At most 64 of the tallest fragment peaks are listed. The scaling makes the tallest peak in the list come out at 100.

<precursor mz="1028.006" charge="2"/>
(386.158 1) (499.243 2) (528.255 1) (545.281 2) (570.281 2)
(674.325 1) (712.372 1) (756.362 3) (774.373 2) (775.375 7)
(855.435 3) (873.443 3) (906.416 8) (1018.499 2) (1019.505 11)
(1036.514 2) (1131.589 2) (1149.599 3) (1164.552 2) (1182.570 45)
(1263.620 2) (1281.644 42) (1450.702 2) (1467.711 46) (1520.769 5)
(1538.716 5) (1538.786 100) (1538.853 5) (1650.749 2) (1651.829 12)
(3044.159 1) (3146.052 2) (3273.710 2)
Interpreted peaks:
  545.28 y5
  674.33 y6 +E
  775.38 y7 +T
  906.42 y8 +M
  1019.51 y9 +L
  1182.57 y10 +Y
  1281.64 y11 +V
  1467.71 y12 +W
  1651.83 y14 +IA
  774.37 b6
  873.44 b7 +V
  1036.51 b8 +Y
  1149.60 b9 +L
  528.26 y5-17
  1164.55 y10-18
  1263.62 y11-18
  1450.70 y12-17
  1520.77 y13-18
  386.16 b3-18
  499.24 b4-18
  570.28 b5-18
  756.36 b6-18
  855.44 b7-18
  1018.50 b8-18
  1131.59 b9-18
Best candidate: EHHIAWVYLMTEQGGQR
Probability: 0.99
Theoretical neutral mass: 2053.9792 Da | Share of listed intensity explained: 64% | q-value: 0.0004 | Taxon: Clostridioides difficile | Observed mass: 2053.997 Da | Order not fixed by the main ion series: E1-H3, I4-A5, Q13-R17

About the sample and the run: Material from Clostridioides difficile 630 was analysed. Conditions of this sample: strain: 630; method: 15N metabolic labelling; ZIC-HILIC fractionation; nanoLC FT-ICR MS/MS. The proteins underwent trypsin digestion.